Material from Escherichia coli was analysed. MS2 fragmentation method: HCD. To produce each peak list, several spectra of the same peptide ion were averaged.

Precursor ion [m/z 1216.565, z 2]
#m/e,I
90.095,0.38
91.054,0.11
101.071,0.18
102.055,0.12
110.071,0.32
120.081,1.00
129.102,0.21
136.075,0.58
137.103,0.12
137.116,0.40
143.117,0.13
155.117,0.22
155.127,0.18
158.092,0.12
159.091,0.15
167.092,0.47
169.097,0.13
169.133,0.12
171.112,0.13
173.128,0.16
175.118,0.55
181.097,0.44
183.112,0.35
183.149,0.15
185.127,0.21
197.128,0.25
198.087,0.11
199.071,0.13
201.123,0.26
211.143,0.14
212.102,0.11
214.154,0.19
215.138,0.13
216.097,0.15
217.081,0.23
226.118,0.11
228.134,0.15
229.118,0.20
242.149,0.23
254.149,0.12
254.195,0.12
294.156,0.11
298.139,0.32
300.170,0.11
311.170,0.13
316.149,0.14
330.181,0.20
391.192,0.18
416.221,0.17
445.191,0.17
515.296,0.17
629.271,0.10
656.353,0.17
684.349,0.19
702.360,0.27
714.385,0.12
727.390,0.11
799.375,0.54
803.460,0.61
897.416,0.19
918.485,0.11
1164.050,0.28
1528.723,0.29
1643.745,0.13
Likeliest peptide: [Carboxymethyl]-VAFMPWNGYNFEDSILVSER
Probability: 0.90
Close rivals: none in contention
PTMs: carboxymethylation on the N-terminus; Explained intensity: 33%; Protein's organism: Escherichia coli; Residues whose order the peaks leave open: V1-A2, F3-N7, G8-E12, S14-V17, S18-E19
Fragment annotation:
| m/z | ion |
|---|---|
| 120.08 | imm. F |
| 803.46 | y7 |
| 136.08 | imm. Y |
| 175.12 | y1 |
| 298.14 | internal DSI-H2O |
| 1528.72 | y13 |
| 201.12 | a2 |
| 229.12 | b2 |
| 391.19 | y3 |
| 445.19 | internal EDSI |
| 159.09 | imm. W |
| 316.15 | internal DSI |
| 102.06 | imm. E |
| 158.09 | y1-NH3 |
| 918.49 | y8 |